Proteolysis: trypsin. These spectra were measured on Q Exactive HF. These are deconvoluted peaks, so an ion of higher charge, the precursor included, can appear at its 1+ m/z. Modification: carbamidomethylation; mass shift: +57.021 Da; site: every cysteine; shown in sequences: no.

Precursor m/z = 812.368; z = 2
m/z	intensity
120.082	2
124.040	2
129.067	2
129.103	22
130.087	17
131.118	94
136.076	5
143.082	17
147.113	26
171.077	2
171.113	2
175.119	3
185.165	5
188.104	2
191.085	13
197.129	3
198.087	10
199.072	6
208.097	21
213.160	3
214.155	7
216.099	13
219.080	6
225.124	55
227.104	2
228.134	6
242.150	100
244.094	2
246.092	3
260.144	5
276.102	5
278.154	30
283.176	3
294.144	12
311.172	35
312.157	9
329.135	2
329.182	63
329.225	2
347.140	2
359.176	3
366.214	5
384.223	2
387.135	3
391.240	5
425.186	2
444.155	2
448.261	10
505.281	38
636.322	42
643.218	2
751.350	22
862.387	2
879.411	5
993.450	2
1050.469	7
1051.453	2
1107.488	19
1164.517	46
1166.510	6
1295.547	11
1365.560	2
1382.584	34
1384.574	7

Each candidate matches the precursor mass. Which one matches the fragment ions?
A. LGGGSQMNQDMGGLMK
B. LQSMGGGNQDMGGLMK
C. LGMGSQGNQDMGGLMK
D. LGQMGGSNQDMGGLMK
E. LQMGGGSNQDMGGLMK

Answer B: LQSMGGGNQDMGGLMK.

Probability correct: 0.99
Interpreted peaks:
m/z 129.103: y1-H2O
m/z 130.087: y1-NH3
m/z 147.113: y1
m/z 171.113: internal GL
m/z 188.104: internal QS-CO
m/z 191.085: internal SM-CO
m/z 198.087: internal QS-H2O
m/z 214.155: a2
m/z 216.099: internal QS
m/z 219.080: internal SM
m/z 225.124: b2-NH3
m/z 228.134: internal GGL
m/z 242.150: b2
m/z 244.094: internal QD
m/z 246.092: internal MGG
m/z 260.144: y2-H2O
m/z 276.102: internal SMG
m/z 278.154: y2
m/z 311.172: b3-H2O
m/z 312.157: b3-NH3
m/z 329.182: b3
m/z 347.140: internal QSM
m/z 359.176: internal MGGL
m/z 391.240: y3
m/z 448.261: y4
m/z 505.281: y5
m/z 636.322: y6
m/z 751.350: y7
m/z 862.387: y8-NH3
m/z 879.411: y8
m/z 993.450: y9
m/z 1050.469: y10
m/z 1107.488: y11
m/z 1164.517: y12
m/z 1295.547: y13
m/z 1365.560: y14-NH3
m/z 1382.584: y14